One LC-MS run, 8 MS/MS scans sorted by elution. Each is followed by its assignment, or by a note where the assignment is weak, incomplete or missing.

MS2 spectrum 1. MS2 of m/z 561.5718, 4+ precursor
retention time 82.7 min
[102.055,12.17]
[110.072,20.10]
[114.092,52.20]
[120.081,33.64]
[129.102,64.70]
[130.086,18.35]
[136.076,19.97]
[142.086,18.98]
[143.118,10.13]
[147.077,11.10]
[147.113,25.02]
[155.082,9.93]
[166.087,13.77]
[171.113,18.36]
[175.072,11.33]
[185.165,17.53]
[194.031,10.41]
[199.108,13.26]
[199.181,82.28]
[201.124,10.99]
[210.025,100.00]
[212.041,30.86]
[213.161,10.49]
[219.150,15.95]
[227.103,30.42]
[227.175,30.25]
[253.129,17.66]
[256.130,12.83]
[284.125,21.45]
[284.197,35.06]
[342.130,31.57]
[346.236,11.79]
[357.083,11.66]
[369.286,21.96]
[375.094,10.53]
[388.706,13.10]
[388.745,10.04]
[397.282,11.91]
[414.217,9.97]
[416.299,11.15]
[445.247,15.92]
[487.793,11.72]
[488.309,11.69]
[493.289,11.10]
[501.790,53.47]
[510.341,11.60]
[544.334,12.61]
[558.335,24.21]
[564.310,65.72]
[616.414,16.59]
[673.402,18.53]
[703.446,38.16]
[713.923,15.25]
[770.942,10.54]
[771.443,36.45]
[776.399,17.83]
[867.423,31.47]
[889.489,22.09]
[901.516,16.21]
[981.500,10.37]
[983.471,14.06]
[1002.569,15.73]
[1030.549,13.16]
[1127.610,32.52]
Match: ILKGHGLGPEIPEDLYHLIK at M+1
P(correct): 90%
Chemical formula: C105H168N26O28 | Share of listed intensity explained: 41% | Stretches of unproven order: K3-G8, P9-E10, D14-L15, H17-I19
Peaks accounted for:
[102.055,12.17] [immonium E]
[110.072,20.10] [immonium H]
[114.092,52.20] [none]
[120.081,33.64] [none]
[129.102,64.70] [y_1-H2O]
[130.086,18.35] [y_1-NH3]
[136.076,19.97] [immonium Y]
[142.086,18.98] [none]
[143.118,10.13] [none]
[147.077,11.10] [none]
[147.113,25.02] [y_1]
[155.082,9.93] [none]
[166.087,13.77] [none]
[171.113,18.36] [none]
[175.072,11.33] [none]
[185.165,17.53] [none]
[194.031,10.41] [none]
[199.108,13.26] [none]
[199.181,82.28] [a_2]
[201.124,10.99] [none]
[210.025,100.00] [none]
[212.041,30.86] [none]
[213.161,10.49] [none]
[219.150,15.95] [none]
[227.103,30.42] [none]
[227.175,30.25] [b_2]
[253.129,17.66] [none]
[256.130,12.83] [none]
[284.125,21.45] [int GPE]
[284.197,35.06] [none]
[342.130,31.57] [int PED]
[346.236,11.79] [none]
[357.083,11.66] [none]
[369.286,21.96] [none]
[375.094,10.53] [none]
[388.706,13.10] [none]
[388.745,10.04] [b_8++]
[397.282,11.91] [none]
[414.217,9.97] [int LYH]
[416.299,11.15] [none]
[445.247,15.92] [none]
[487.793,11.72] [none]
[488.309,11.69] [none]
[493.289,11.10] [none]
[501.790,53.47] [b_10++]
[510.341,11.60] [y_4]
[544.334,12.61] [none]
[558.335,24.21] [b_11++]
[564.310,65.72] [y_9++]
[616.414,16.59] [none]
[673.402,18.53] [y_5]
[703.446,38.16] [none]
[713.923,15.25] [none]
[770.942,10.54] [none]
[771.443,36.45] [none]
[776.399,17.83] [none]
[867.423,31.47] [none]
[889.489,22.09] [none]
[901.516,16.21] [y_7]
[981.500,10.37] [none]
[983.471,14.06] [none]
[1002.569,15.73] [b_10]
[1030.549,13.16] [y_8]
[1127.610,32.52] [y_9]

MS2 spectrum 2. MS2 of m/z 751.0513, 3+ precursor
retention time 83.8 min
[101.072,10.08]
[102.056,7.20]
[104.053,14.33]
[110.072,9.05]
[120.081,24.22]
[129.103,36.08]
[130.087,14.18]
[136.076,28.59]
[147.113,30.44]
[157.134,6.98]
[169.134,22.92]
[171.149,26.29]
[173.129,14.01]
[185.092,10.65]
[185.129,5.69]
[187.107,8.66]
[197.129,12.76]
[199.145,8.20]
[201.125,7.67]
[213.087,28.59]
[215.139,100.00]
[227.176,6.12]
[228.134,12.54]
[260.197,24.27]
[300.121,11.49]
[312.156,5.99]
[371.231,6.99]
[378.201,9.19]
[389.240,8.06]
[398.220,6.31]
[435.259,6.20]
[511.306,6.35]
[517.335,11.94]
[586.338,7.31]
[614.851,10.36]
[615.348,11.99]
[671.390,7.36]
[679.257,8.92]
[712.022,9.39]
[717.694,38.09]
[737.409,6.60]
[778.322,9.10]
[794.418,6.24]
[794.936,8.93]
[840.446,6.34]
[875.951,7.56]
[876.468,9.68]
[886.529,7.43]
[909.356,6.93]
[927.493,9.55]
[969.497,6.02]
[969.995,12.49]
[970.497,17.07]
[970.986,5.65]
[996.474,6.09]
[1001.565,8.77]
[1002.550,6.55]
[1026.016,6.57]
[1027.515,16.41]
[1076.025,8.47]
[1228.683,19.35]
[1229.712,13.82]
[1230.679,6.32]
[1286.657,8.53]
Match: VPDSTYDMIGGLDQQIKEIK at M+1
P(correct): 99%
Chemical formula: C98H160N24O34S | Share of listed intensity explained: 55% | Stretches of unproven order: S4-T5, G11-L12, Q14-I16
Peaks accounted for:
[101.072,10.08] [immonium Q]
[102.056,7.20] [immonium E]
[104.053,14.33] [immonium M]
[110.072,9.05] [none]
[120.081,24.22] [none]
[129.103,36.08] [y_1-H2O]
[130.087,14.18] [y_1-NH3]
[136.076,28.59] [immonium Y]
[147.113,30.44] [y_1]
[157.134,6.98] [none]
[169.134,22.92] [a_2]
[171.149,26.29] [none]
[173.129,14.01] [none]
[185.092,10.65] [none]
[185.129,5.69] [none]
[187.107,8.66] [none]
[197.129,12.76] [b_2]
[199.145,8.20] [none]
[201.125,7.67] [none]
[213.087,28.59] [none]
[215.139,100.00] [none]
[227.176,6.12] [none]
[228.134,12.54] [int IGG]
[260.197,24.27] [y_2]
[300.121,11.49] [int PDS]
[312.156,5.99] [b_3]
[371.231,6.99] [y_3-H2O]
[378.201,9.19] [none]
[389.240,8.06] [y_3]
[398.220,6.31] [none]
[435.259,6.20] [y_7-NH3++]
[511.306,6.35] [none]
[517.335,11.94] [y_4]
[586.338,7.31] [y_10++]
[614.851,10.36] [y_11++]
[615.348,11.99] [y_11++ M+1]
[671.390,7.36] [y_12++]
[679.257,8.92] [int PDSTYD]
[712.022,9.39] [none]
[717.694,38.09] [y_19+++]
[737.409,6.60] [none]
[778.322,9.10] [b_7]
[794.418,6.24] [y_14++]
[794.936,8.93] [none]
[840.446,6.34] [none]
[875.951,7.56] [y_15++]
[876.468,9.68] [none]
[886.529,7.43] [y_7]
[909.356,6.93] [b_8]
[927.493,9.55] [none]
[969.497,6.02] [none]
[969.995,12.49] [y_17++]
[970.497,17.07] [y_17++ M+1]
[970.986,5.65] [none]
[996.474,6.09] [none]
[1001.565,8.77] [y_8]
[1002.550,6.55] [none]
[1026.016,6.57] [none]
[1027.515,16.41] [y_18++]
[1076.025,8.47] [y_19++]
[1228.683,19.35] [y_11]
[1229.712,13.82] [none]
[1230.679,6.32] [none]
[1286.657,8.53] [none]

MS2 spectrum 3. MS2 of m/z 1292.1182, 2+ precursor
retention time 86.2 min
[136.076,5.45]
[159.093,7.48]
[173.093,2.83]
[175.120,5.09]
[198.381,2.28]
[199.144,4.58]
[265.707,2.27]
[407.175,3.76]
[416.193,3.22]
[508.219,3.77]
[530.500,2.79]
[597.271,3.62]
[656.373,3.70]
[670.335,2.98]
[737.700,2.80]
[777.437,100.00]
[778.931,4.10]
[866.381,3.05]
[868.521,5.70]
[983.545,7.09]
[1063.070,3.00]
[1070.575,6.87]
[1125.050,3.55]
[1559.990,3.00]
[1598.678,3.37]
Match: VVVSDRIVDSPC[Carbamidomethyl]C[Carbamidomethyl]LVTGEYGWTA
P(correct): 90%
Chemical formula: C112H175N29O37S2 | Share of listed intensity explained: 29% | Stretches of unproven order: V3-R6, I7-V8, P11-E18, Y19-A23
Peaks accounted for:
[136.076,5.45] [immonium Y]
[159.093,7.48] [immonium W]
[173.093,2.83] [y_2-H2O]
[175.120,5.09] [none]
[198.381,2.28] [none]
[199.144,4.58] [b_2]
[265.707,2.27] [none]
[407.175,3.76] [none]
[416.193,3.22] [y_4-H2O]
[508.219,3.77] [int YGWT]
[530.500,2.79] [none]
[597.271,3.62] [y_5]
[656.373,3.70] [b_6]
[670.335,2.98] [none]
[737.700,2.80] [none]
[777.437,100.00] [none]
[778.931,4.10] [none]
[866.381,3.05] [y_8-H2O]
[868.521,5.70] [b_8]
[983.545,7.09] [b_9]
[1063.070,3.00] [none]
[1070.575,6.87] [b_10]
[1125.050,3.55] [none]
[1559.990,3.00] [none]
[1598.678,3.37] [none]

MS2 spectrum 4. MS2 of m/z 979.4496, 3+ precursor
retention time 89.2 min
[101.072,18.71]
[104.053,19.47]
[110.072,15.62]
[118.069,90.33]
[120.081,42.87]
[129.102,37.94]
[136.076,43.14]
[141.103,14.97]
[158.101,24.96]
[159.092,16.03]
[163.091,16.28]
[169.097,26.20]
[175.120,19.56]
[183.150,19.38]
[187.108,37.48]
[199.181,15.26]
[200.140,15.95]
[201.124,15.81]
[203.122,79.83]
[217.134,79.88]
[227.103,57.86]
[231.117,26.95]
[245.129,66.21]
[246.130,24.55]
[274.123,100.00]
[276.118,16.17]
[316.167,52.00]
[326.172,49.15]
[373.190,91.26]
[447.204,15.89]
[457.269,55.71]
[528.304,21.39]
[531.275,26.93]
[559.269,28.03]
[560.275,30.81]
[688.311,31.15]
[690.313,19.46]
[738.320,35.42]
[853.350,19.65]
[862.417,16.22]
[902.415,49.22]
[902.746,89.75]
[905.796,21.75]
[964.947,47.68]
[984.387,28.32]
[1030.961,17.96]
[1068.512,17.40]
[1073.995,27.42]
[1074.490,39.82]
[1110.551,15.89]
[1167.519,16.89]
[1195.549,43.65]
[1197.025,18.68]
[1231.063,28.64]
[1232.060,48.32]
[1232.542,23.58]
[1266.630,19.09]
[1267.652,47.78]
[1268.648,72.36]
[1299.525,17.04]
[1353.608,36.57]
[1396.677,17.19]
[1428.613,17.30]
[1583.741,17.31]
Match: MVPFAGWSMPIQYKDSIMDSTTNC[Carbamidomethyl]R at M+1
P(correct): 90%
Chemical formula: C127H195N33O39S4 | Share of listed intensity explained: 40% | Stretches of unproven order: M1-V2, P3-F4, G6-W7, S8-M9, P10-K14, D15-I17, S20-C24
Peaks accounted for:
[101.072,18.71] [immonium Q]
[104.053,19.47] [immonium M]
[110.072,15.62] [none]
[118.069,90.33] [none]
[120.081,42.87] [immonium F]
[129.102,37.94] [none]
[136.076,43.14] [immonium Y]
[141.103,14.97] [none]
[158.101,24.96] [none]
[159.092,16.03] [immonium W]
[163.091,16.28] [none]
[169.097,26.20] [none]
[175.120,19.56] [y_1]
[183.150,19.38] [none]
[187.108,37.48] [none]
[199.181,15.26] [none]
[200.140,15.95] [none]
[201.124,15.81] [none]
[203.122,79.83] [a_2]
[217.134,79.88] [none]
[227.103,57.86] [none]
[231.117,26.95] [b_2]
[245.129,66.21] [none]
[246.130,24.55] [none]
[274.123,100.00] [none]
[276.118,16.17] [none]
[316.167,52.00] [int PFA]
[326.172,49.15] [none]
[373.190,91.26] [int PFAG]
[447.204,15.89] [none]
[457.269,55.71] [none]
[528.304,21.39] [none]
[531.275,26.93] [none]
[559.269,28.03] [int PFAGW]
[560.275,30.81] [int PFAGW M+1]
[688.311,31.15] [none]
[690.313,19.46] [none]
[738.320,35.42] [y_6]
[853.350,19.65] [y_7]
[862.417,16.22] [none]
[902.415,49.22] [y_23+++]
[902.746,89.75] [y_23+++ M+1]
[905.796,21.75] [none]
[964.947,47.68] [y_16++]
[984.387,28.32] [y_8]
[1030.961,17.96] [none]
[1068.512,17.40] [none]
[1073.995,27.42] [y_18++]
[1074.490,39.82] [y_18++ M+1]
[1110.551,15.89] [none]
[1167.519,16.89] [none]
[1195.549,43.65] [y_20++]
[1197.025,18.68] [none]
[1231.063,28.64] [y_21++]
[1232.060,48.32] [none]
[1232.542,23.58] [none]
[1266.630,19.09] [none]
[1267.652,47.78] [none]
[1268.648,72.36] [none]
[1299.525,17.04] [y_11]
[1353.608,36.57] [none]
[1396.677,17.19] [none]
[1428.613,17.30] [none]
[1583.741,17.31] [none]

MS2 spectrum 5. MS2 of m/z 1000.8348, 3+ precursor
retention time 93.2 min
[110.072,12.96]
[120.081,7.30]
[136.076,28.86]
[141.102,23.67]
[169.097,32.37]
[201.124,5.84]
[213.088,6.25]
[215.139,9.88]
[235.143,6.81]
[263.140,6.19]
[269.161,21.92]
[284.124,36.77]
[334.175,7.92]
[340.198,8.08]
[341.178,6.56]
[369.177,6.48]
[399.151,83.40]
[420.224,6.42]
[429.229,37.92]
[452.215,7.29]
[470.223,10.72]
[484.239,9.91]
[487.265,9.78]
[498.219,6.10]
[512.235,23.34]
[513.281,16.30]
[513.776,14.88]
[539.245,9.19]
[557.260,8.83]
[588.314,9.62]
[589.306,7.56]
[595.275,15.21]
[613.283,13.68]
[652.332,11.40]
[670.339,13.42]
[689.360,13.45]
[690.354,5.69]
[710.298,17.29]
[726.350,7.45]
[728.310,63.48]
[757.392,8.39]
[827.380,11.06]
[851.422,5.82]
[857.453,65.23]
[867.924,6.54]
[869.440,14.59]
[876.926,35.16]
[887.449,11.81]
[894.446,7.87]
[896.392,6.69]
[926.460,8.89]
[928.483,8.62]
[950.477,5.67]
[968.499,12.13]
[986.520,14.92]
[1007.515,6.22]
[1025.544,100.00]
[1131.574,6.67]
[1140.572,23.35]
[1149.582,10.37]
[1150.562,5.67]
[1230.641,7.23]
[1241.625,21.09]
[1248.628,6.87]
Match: EGSITSIQAVYVPADDLTDPAPATTFAHL
P(correct): 99%
Chemical formula: C134H206N32O46 | Share of listed intensity explained: 77% | Stretches of unproven order: E1-A9, P13-L17, P22-A23, H28-L29
Peaks accounted for:
[110.072,12.96] [immonium H]
[120.081,7.30] [immonium F]
[136.076,28.86] [immonium Y]
[141.102,23.67] [int PA-CO]
[169.097,32.37] [int PA]
[201.124,5.84] [int SI]
[213.088,6.25] [int DP]
[215.139,9.88] [int IT]
[235.143,6.81] [int VY-CO]
[263.140,6.19] [int VY]
[269.161,21.92] [y_2]
[284.124,36.77] [int PAD]
[334.175,7.92] [int AVY]
[340.198,8.08] [y_3]
[341.178,6.56] [none]
[369.177,6.48] [b_4-H2O]
[399.151,83.40] [int PADD]
[420.224,6.42] [y_8-H2O++]
[429.229,37.92] [y_8++]
[452.215,7.29] [none]
[470.223,10.72] [b_5-H2O]
[484.239,9.91] [none]
[487.265,9.78] [y_4]
[498.219,6.10] [none]
[512.235,23.34] [int PADDL]
[513.281,16.30] [y_10++]
[513.776,14.88] [none]
[539.245,9.19] [none]
[557.260,8.83] [b_6-H2O]
[588.314,9.62] [y_5]
[589.306,7.56] [none]
[595.275,15.21] [none]
[613.283,13.68] [int PADDLT]
[652.332,11.40] [none]
[670.339,13.42] [b_7-H2O]
[689.360,13.45] [y_6]
[690.354,5.69] [none]
[710.298,17.29] [none]
[726.350,7.45] [none]
[728.310,63.48] [none]
[757.392,8.39] [none]
[827.380,11.06] [none]
[851.422,5.82] [none]
[857.453,65.23] [y_8]
[867.924,6.54] [y_17-H2O++]
[869.440,14.59] [b_9-H2O]
[876.926,35.16] [y_17++]
[887.449,11.81] [b_9]
[894.446,7.87] [none]
[896.392,6.69] [none]
[926.460,8.89] [y_18++]
[928.483,8.62] [y_9]
[950.477,5.67] [none]
[968.499,12.13] [b_10-H2O]
[986.520,14.92] [b_10]
[1007.515,6.22] [none]
[1025.544,100.00] [y_10]
[1131.574,6.67] [b_11-H2O]
[1140.572,23.35] [y_11]
[1149.582,10.37] [b_11]
[1150.562,5.67] [none]
[1230.641,7.23] [b_12-H2O]
[1241.625,21.09] [y_12]
[1248.628,6.87] [none]

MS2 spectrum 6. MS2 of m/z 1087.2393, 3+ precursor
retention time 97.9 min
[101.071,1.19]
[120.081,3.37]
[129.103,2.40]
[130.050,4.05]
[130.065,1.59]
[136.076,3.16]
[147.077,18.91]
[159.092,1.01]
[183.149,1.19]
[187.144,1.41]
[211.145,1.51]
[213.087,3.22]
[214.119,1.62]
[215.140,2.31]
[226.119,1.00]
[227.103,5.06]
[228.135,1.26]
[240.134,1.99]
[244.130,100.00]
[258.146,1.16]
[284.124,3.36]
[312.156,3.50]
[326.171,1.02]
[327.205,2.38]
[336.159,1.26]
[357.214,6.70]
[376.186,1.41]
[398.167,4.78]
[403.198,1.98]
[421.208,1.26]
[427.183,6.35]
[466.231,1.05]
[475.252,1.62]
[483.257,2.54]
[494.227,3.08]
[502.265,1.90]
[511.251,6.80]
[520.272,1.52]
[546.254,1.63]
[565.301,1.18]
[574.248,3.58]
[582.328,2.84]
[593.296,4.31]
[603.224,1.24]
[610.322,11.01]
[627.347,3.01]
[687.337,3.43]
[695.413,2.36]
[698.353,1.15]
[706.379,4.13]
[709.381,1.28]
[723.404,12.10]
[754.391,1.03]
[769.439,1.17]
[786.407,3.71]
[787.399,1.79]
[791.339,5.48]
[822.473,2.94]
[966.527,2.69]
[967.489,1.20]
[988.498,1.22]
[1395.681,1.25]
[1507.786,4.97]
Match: YGVTVFDVKEANAIPDVDFIVPGENLVIPQ at M+1
P(correct): 90%
Chemical formula: C151H232N34O46 | Share of listed intensity explained: 76% | Stretches of unproven order: Y1-T4, F6-I14, P15-D18, F19-V21, P22-V27
Peaks accounted for:
[101.071,1.19] [immonium Q]
[120.081,3.37] [immonium F]
[129.103,2.40] [none]
[130.050,4.05] [y_1-NH3]
[130.065,1.59] [none]
[136.076,3.16] [immonium Y]
[147.077,18.91] [y_1]
[159.092,1.01] [none]
[183.149,1.19] [int IP-CO]
[187.144,1.41] [none]
[211.145,1.51] [int IP]
[213.087,3.22] [int PD]
[214.119,1.62] [none]
[215.140,2.31] [none]
[226.119,1.00] [y_2-H2O]
[227.103,5.06] [y_2-NH3]
[228.135,1.26] [int NL]
[240.134,1.99] [int KE-H2O]
[244.130,100.00] [y_2]
[258.146,1.16] [int KE]
[284.124,3.36] [int PGE]
[312.156,3.50] [int PDV]
[326.171,1.02] [int IPD]
[327.205,2.38] [int NLV]
[336.159,1.26] [none]
[357.214,6.70] [y_3]
[376.186,1.41] [int DFI]
[398.167,4.78] [int PGEN]
[403.198,1.98] [b_4-H2O]
[421.208,1.26] [b_4]
[427.183,6.35] [int PDVD]
[466.231,1.05] [none]
[475.252,1.62] [int VDFI]
[483.257,2.54] [none]
[494.227,3.08] [none]
[502.265,1.90] [b_5-H2O]
[511.251,6.80] [int PGENL]
[520.272,1.52] [b_5]
[546.254,1.63] [none]
[565.301,1.18] [none]
[574.248,3.58] [int PDVDF]
[582.328,2.84] [none]
[593.296,4.31] [none]
[603.224,1.24] [none]
[610.322,11.01] [int PGENLV]
[627.347,3.01] [none]
[687.337,3.43] [int PDVDFI]
[695.413,2.36] [none]
[698.353,1.15] [none]
[706.379,4.13] [none]
[709.381,1.28] [none]
[723.404,12.10] [none]
[754.391,1.03] [b_14++]
[769.439,1.17] [none]
[786.407,3.71] [none]
[787.399,1.79] [none]
[791.339,5.48] [none]
[822.473,2.94] [none]
[966.527,2.69] [y_9]
[967.489,1.20] [b_18++]
[988.498,1.22] [none]
[1395.681,1.25] [none]
[1507.786,4.97] [b_14]

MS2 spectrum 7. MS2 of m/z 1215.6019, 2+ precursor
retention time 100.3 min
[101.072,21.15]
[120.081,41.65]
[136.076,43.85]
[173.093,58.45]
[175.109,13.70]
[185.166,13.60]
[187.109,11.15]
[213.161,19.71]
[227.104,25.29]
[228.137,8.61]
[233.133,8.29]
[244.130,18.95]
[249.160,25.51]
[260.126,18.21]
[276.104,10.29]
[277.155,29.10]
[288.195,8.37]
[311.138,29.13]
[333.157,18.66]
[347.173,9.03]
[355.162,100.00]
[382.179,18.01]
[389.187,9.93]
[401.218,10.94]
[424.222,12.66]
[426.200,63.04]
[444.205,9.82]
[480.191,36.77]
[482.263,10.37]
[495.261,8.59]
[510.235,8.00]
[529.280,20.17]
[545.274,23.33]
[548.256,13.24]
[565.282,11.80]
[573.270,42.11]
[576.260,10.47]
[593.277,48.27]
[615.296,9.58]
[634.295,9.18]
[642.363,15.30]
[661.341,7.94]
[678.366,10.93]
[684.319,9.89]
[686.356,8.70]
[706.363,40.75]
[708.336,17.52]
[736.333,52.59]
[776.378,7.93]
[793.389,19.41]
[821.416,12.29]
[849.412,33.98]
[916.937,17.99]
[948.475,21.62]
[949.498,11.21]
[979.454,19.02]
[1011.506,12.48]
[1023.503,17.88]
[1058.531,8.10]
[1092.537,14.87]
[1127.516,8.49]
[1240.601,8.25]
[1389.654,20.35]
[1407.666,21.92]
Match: GFQM[Oxidation]ILSGELDSLPEQAFYLVG
P(correct): 90%
Chemical formula: C111H168N24O35S | Share of listed intensity explained: 58% | Stretches of unproven order: G1-Q3, G8-E9, D11-L13, P14-Y19, V21-G22
Peaks accounted for:
[101.072,21.15] [immonium Q]
[120.081,41.65] [immonium F]
[136.076,43.85] [immonium Y]
[173.093,58.45] [none]
[175.109,13.70] [y_2]
[185.166,13.60] [none]
[187.109,11.15] [none]
[213.161,19.71] [none]
[227.104,25.29] [none]
[228.137,8.61] [none]
[233.133,8.29] [none]
[244.130,18.95] [none]
[249.160,25.51] [none]
[260.126,18.21] [none]
[276.104,10.29] [none]
[277.155,29.10] [none]
[288.195,8.37] [y_3]
[311.138,29.13] [none]
[333.157,18.66] [b_3]
[347.173,9.03] [int QAF]
[355.162,100.00] [int PEQ]
[382.179,18.01] [none]
[389.187,9.93] [int QM[Oxidation]I]
[401.218,10.94] [none]
[424.222,12.66] [int FYL]
[426.200,63.04] [int PEQA]
[444.205,9.82] [none]
[480.191,36.77] [b_4]
[482.263,10.37] [none]
[495.261,8.59] [int AFYL]
[510.235,8.00] [int QAFY]
[529.280,20.17] [b_5-CH4SO]
[545.274,23.33] [none]
[548.256,13.24] [none]
[565.282,11.80] [a_5]
[573.270,42.11] [int PEQAF]
[576.260,10.47] [b_5-NH3]
[593.277,48.27] [b_5]
[615.296,9.58] [none]
[634.295,9.18] [none]
[642.363,15.30] [b_6-CH4SO]
[661.341,7.94] [none]
[678.366,10.93] [a_6]
[684.319,9.89] [none]
[686.356,8.70] [none]
[706.363,40.75] [b_6]
[708.336,17.52] [none]
[736.333,52.59] [int PEQAFY]
[776.378,7.93] [b_7-NH3]
[793.389,19.41] [b_7]
[821.416,12.29] [none]
[849.412,33.98] [none]
[916.937,17.99] [none]
[948.475,21.62] [none]
[949.498,11.21] [none]
[979.454,19.02] [b_9]
[1011.506,12.48] [none]
[1023.503,17.88] [y_9]
[1058.531,8.10] [none]
[1092.537,14.87] [b_10]
[1127.516,8.49] [none]
[1240.601,8.25] [none]
[1389.654,20.35] [b_13-H2O]
[1407.666,21.92] [b_13]

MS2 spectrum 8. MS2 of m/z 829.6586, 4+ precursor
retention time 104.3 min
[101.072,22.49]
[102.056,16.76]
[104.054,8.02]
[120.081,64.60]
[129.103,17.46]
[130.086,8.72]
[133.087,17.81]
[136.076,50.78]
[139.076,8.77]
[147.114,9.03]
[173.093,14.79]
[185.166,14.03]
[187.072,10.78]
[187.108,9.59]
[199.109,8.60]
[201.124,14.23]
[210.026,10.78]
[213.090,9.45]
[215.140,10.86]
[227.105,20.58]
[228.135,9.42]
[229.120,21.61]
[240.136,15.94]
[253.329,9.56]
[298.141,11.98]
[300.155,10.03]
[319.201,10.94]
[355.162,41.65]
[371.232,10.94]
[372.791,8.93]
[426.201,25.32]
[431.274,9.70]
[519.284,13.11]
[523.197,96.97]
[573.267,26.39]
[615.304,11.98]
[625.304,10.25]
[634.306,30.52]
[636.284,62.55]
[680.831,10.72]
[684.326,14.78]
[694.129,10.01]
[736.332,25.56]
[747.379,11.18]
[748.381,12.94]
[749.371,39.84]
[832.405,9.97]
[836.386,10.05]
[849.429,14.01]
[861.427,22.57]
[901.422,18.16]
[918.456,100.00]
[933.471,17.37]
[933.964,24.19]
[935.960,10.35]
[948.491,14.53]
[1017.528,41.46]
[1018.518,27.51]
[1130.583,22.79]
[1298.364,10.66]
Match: [Carbamyl]-GFQM[Oxidation]ILSGELDSLPEQAFYLVGNIDEATAK
P(correct): 40%
Peaks accounted for:
[101.072,22.49] [immonium Q]
[102.056,16.76] [immonium E]
[104.054,8.02] [immonium M]
[120.081,64.60] [immonium F]
[129.103,17.46] [y_1-H2O]
[130.086,8.72] [y_1-NH3]
[133.087,17.81] [none]
[136.076,50.78] [immonium Y]
[139.076,8.77] [none]
[147.114,9.03] [y_1]
[173.093,14.79] [int AT]
[185.166,14.03] [none]
[187.072,10.78] [int GE]
[187.108,9.59] [y_4-NH3++]
[199.109,8.60] [int PE-CO]
[201.124,14.23] [y_2-NH3]
[210.026,10.78] [none]
[213.090,9.45] [none]
[215.140,10.86] [none]
[227.105,20.58] [int PE]
[228.135,9.42] [int NI]
[229.120,21.61] [int LD]
[240.136,15.94] [none]
[253.329,9.56] [none]
[298.141,11.98] [none]
[300.155,10.03] [int GEL]
[319.201,10.94] [y_3]
[355.162,41.65] [int PEQ]
[371.232,10.94] [int ILSG]
[372.791,8.93] [none]
[426.201,25.32] [int PEQA]
[431.274,9.70] [none]
[519.284,13.11] [y_5]
[523.197,96.97] [b_4]
[573.267,26.39] [int PEQAF]
[615.304,11.98] [none]
[625.304,10.25] [none]
[634.306,30.52] [y_6]
[636.284,62.55] [b_5]
[680.831,10.72] [none]
[684.326,14.78] [none]
[694.129,10.01] [none]
[736.332,25.56] [int PEQAFY]
[747.379,11.18] [y_7]
[748.381,12.94] [none]
[749.371,39.84] [b_6]
[832.405,9.97] [none]
[836.386,10.05] [b_7]
[849.429,14.01] [none]
[861.427,22.57] [y_8]
[901.422,18.16] [y_9-NH3]
[918.456,100.00] [y_9]
[933.471,17.37] [y_17++]
[933.964,24.19] [y_17++ M+1]
[935.960,10.35] [none]
[948.491,14.53] [none]
[1017.528,41.46] [y_10]
[1018.518,27.51] [none]
[1130.583,22.79] [y_11]
[1298.364,10.66] [none]

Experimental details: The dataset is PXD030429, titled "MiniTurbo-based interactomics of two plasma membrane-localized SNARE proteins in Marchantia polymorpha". Sample species: Marchantia polymorpha. Digest: trypsin. Precursors were fragmented using HCD; instrument: Q Exactive.